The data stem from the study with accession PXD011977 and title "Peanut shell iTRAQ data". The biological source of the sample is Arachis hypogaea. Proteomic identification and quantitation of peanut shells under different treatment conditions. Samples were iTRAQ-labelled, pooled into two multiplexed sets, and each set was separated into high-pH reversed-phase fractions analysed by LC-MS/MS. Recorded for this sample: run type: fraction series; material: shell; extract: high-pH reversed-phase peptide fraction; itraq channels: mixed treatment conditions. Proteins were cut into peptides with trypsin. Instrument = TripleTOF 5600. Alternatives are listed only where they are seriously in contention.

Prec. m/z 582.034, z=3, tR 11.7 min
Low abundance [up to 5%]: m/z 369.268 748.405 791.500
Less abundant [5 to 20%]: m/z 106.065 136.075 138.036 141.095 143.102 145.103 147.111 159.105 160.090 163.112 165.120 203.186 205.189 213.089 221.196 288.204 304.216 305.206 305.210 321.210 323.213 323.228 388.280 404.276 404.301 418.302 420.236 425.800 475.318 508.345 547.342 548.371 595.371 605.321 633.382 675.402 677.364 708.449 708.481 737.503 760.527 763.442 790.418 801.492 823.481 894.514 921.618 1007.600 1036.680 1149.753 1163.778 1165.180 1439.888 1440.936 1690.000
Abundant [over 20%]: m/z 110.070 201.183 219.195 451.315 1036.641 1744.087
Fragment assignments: y1 at 451.315, y2 at 508.345, y3 at 595.371, y4 at 708.449, y5 at 823.481, y6 at 894.514, y7 at 1007.600, b1 at 737.503, b2(2+) at 425.800, b3 at 921.618, b4 at 1036.680, b5 at 1149.753, cleaved tag at 305.210
Best candidate: [iTRAQ8plex]-K[iTRAQ8plex]LADLSGK[iTRAQ8plex] - 99%
Modifications: an iTRAQ 8-plex tag on the N-terminus, an iTRAQ 8-plex tag on K1 and an iTRAQ 8-plex tag on K8
Molecular formula: C57[13C]21H138N19[15N]3O21
Calculated monoisotopic mass: 1743.1022 Da
Backbone bonds with an ion: 7 of 7
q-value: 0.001
Order not fixed by the main ion series: none